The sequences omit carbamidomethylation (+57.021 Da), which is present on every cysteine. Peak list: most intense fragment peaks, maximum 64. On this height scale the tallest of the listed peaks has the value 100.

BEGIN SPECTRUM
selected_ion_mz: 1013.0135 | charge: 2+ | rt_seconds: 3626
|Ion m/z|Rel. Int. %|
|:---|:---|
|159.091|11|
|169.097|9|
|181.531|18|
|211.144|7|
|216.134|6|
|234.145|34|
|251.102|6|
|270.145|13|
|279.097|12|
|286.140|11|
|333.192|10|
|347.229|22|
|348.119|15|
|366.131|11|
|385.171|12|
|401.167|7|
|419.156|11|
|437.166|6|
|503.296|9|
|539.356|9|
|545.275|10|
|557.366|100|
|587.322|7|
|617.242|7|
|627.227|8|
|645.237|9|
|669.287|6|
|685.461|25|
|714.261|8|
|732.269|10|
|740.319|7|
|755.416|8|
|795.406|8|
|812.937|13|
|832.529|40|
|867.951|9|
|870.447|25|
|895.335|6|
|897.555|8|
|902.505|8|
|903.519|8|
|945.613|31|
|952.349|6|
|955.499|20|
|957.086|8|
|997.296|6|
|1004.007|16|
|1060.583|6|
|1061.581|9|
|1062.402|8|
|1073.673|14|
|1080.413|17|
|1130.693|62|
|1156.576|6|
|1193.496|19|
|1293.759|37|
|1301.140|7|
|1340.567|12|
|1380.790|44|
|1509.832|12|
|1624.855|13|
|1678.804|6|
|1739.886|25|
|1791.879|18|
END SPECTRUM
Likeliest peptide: DGIDDESYGQIFKPIISK
Chance of being right: 99%
Other contenders: nothing close
Modifications: none
Elemental formula: C91H141N21O31
Calculated monoisotopic mass: 2024.0102 Da
Share of listed intensity explained: 75%
Bonds covered: 14 of 17
Protein: Histone deacetylase 2 (HDAC2, Q92769)
Residues: 231-248
Organism: Homo sapiens
Precursor neutral mass: 2024.012 Da
Marked peaks: 557.366 y5, 1130.693 y10, 1380.790 y12, 832.529 y7, 1293.759 y11, 234.145 y2, 945.613 y8, 870.447 y15++, 1739.886 y15, 685.461 y6, 347.229 y3, 955.499 y17++, 1193.496 b11, 1791.879 b16, 1080.413 b10, 1004.007 precursor-H2O++, 1073.673 y9, 812.937 y14++, 1624.855 y14, 1340.567 b12, 1509.832 y13, 286.140 b3, 732.269 b7, 645.237 b6, 539.356 y5-H2O, 714.261 b7-H2O, 755.416 y13++, 1062.402 b10-H2O, 627.227 b6-H2O, 211.144 int(PI), 401.167 b4, 617.242 a6, 216.134 y2-H2O, 895.335 b8, 952.349 b9, 251.102 int(SY), 437.166 int(ESYG), 1678.804 b15

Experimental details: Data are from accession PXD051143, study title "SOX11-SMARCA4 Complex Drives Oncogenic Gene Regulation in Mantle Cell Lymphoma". Source organism: Homo sapiens. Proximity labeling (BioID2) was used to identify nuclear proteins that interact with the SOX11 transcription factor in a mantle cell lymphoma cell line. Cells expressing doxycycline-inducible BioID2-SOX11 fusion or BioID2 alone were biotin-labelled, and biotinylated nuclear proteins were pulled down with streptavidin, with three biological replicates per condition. Peptides were produced with trypsin as the protease. Acquisition details: instrument Orbitrap Fusion Lumos, fragmentation HCD.